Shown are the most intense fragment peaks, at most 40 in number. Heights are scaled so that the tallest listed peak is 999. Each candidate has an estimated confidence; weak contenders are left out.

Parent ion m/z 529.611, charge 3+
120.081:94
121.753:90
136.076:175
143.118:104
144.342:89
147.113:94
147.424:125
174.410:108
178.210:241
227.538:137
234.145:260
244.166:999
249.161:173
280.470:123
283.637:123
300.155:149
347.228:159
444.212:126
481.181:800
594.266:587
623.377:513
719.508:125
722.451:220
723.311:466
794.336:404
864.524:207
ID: [+43.0058]-AHDNIEAAVYILSK (fairly high, 90%)
Modified residues: carbamylation on the N-terminus; Chemical formula: C70H111N19O23; Monoisotopic mass: 1585.8100 Da; Matched intensity: 58%; Bonds covered: 9 of 13; Protein match: Elongation factor Tu (LOC113491704, A0A7E5V8K9); Protein positions: 349-362; Species: Trichoplusia ni; Order not shown by the fragments: A1-N4, Y10-I11
Labelled peaks:
  481.18 b4
  594.27 b5
  623.38 y5
  723.31 b6
  794.34 b7
  234.15 y2
  722.45 y6
  864.52 y8
  136.08 immonium Y
  347.23 y3
  147.11 y1

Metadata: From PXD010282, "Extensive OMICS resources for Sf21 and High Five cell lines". The study covers Spodoptera frugiperda and Trichoplusia ni. Sample conditions: strain: High Five; material: cells; extract: tryptic peptides, high pH reversed-phase prefractionated; method: MaxQuant Andromeda peak list, HCD FTMS. The protease here was trypsin. Peaks come from MaxQuant's processed lists, in which most multiply charged fragments are given as 1+.